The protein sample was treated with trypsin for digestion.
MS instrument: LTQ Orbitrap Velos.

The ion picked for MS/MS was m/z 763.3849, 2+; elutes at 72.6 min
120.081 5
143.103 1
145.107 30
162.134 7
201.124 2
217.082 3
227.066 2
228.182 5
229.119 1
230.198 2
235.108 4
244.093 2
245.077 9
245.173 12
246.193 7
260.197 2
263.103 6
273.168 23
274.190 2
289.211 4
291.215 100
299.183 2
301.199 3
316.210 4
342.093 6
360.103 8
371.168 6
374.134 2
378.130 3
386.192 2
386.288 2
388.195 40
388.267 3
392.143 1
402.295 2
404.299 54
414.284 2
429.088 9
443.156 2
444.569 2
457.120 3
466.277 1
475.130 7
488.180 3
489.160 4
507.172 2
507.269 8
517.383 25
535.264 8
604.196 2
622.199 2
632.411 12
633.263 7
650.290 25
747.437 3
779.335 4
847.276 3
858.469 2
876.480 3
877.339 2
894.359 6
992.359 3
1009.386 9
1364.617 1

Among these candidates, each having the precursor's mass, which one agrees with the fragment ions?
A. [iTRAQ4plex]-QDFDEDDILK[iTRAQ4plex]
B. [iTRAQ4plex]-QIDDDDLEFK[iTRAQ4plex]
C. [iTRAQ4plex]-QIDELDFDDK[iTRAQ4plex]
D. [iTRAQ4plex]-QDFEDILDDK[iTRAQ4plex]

A, peptide [iTRAQ4plex]-QDFDEDDILK[iTRAQ4plex].

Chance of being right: 0.99
Annotated peaks: 291.215 [y1], 404.299 [y2], 388.195 [b2], 145.107 [intact tag], 517.383 [y3], 650.290 [b4], 273.168 [b1], 632.411 [y4], 245.173 [a1], 1009.386 [b7], 245.077 [internal-DE], 535.264 [b3], 507.269 [a3], 360.103 [internal-DED], 633.263 [b4-NH3], 475.130 [internal-DEDD], 894.359 [b6], 371.168 [b2-NH3], 342.093 [internal-DED-H2O], 263.103 [internal-DF], 120.081 [Imm-F], 779.335 [b5], 235.108 [internal-DF-CO], 747.437 [y5], 992.359 [b7-NH3], 378.130 [internal-DFD], 876.480 [y6], 217.082 [internal-DE-CO], 227.066 [internal-DE-H2O], 201.124 [internal-DI-CO], 374.134 [internal-FDE-H2O], 274.190 [y1-NH3], 507.172 [internal-DFDE], 858.469 [y6-H2O], 386.288 [y2-H2O], 877.339 [b6-NH3], 229.119 [internal-DI], 392.143 [internal-FDE]